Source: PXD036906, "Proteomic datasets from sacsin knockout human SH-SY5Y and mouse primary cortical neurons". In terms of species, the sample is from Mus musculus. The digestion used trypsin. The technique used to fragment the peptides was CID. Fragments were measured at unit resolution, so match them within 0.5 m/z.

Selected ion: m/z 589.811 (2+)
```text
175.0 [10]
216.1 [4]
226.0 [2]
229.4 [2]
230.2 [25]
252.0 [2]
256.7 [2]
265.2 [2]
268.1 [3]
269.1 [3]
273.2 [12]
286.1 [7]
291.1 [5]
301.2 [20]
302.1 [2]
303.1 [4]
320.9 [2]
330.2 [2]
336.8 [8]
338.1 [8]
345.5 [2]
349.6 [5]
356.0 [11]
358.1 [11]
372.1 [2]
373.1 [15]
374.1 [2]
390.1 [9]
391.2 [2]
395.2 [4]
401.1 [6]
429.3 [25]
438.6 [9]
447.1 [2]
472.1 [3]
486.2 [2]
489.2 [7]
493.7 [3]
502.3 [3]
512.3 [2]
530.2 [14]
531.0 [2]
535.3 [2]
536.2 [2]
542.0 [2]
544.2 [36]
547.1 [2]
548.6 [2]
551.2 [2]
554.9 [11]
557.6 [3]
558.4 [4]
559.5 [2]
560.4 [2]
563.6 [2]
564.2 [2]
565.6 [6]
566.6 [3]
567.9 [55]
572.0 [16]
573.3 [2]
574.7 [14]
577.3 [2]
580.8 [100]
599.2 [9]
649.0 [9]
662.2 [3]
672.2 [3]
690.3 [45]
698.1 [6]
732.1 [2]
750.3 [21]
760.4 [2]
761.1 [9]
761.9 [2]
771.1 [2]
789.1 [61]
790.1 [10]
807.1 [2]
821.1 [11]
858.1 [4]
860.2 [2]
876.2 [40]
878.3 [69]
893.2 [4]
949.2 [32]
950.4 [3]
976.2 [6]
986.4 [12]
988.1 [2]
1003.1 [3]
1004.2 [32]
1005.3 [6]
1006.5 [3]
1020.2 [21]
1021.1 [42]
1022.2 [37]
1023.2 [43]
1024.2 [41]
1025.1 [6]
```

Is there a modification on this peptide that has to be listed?
Yep: a TMT 6/10/11-plex tag on the N-terminus and carbamidomethylation on C5.

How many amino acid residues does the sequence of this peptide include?
Residues: 9.

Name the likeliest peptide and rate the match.
#1 (tmt)-AGATC(cam)VSQR - 0.99

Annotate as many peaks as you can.
y1: 175.0
a1: 273.2
y2-NH3: 286.1
b1: 301.2
y2: 303.1
a2: 330.2
b2: 358.1
y3-NH3: 373.1
y3-NH3 13C: 374.1
y3: 390.1
y3 13C: 391.2
a3: 401.1
b3: 429.3
y4-NH3: 472.1
y4: 489.2
b4: 530.2
b4 13C: 531.0
p-H2O++: 580.8
y5: 649.0
b5-H2O: 672.2
b5: 690.3
y6: 750.3
b6: 789.1
b6 13C: 790.1
y7: 821.1
b7: 876.2
y8: 878.3
b8-H2O: 986.4
b8: 1004.2
b8 13C: 1005.3

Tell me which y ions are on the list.
y1, y2, y3, y4, y5, y6, y7 and y8.